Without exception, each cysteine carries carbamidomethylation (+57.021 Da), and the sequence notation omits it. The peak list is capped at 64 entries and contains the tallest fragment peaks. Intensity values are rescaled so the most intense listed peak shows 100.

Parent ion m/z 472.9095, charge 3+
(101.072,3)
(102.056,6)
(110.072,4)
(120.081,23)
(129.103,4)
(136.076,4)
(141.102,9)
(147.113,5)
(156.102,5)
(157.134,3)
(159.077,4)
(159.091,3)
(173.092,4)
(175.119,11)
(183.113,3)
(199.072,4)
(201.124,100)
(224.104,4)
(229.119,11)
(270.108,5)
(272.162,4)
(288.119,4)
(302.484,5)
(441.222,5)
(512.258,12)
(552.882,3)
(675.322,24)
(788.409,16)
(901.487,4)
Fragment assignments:
175.119 → y1+ +R
441.222 → y3+ +HE
512.258 → y4+ +A
675.322 → y5+ +Y
788.409 → y6+ +L
901.487 → y7+ +L
229.119 → b2+ +DI
201.124 → a2+
159.077 → internal SA
270.108 → internal ESA-H2O
272.162 → internal SAL
288.119 → internal ESA
102.056 → immonium E
110.072 → immonium H
136.076 → immonium Y
ID: DIESALLYAHER
Match confidence: 99%
Modifications: none
Formula: C62H97N17O21
Theoretical neutral mass: 1415.7045 Da
Mass error: +1.5 ppm
Cleavages seen: 7 of 11
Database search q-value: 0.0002
Order taken from the database: D1-I2, E3-A5, H10-E11

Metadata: The specimen is from Microbacterium sp. Recorded for this sample: strain: HG3. The peptides result from digestion with trypsin. Instrument for these spectra: Q Exactive HF.